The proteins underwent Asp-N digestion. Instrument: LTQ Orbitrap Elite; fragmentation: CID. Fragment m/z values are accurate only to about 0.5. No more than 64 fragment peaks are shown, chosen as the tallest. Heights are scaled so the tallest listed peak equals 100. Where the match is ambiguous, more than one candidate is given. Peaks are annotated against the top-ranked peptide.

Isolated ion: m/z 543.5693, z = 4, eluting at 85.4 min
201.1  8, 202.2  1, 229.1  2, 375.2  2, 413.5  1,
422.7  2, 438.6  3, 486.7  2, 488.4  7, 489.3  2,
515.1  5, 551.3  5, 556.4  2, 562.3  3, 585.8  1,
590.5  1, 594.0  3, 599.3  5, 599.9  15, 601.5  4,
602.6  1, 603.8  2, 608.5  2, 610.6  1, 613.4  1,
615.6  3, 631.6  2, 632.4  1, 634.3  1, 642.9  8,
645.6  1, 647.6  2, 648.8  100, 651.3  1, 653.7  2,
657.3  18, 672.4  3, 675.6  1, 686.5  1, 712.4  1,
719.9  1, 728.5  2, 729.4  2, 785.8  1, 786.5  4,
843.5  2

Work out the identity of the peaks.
{"375.2": "y3 +SIR", "488.4": "y4 +L", "601.5": "y5 +I", "657.3": "y11²⁺", "648.8": "y16³⁺", "229.1": "b2 +DL", "201.1": "a2", "602.6": "y5 iso1"}

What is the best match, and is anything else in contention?
DLFIRITPDKENKILSIR (secure)

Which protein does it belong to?
Heat shock protein 90 homolog (swo1, P41887), residues 62 to 79.

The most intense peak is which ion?
Assignment for m/z 648.8: y16³⁺, i.e. the last 16 residues (FIRITPDKENKILSIR), charge 3+.

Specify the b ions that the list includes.
b2.

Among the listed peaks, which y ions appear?
y3, y4, y5, y11 and y16.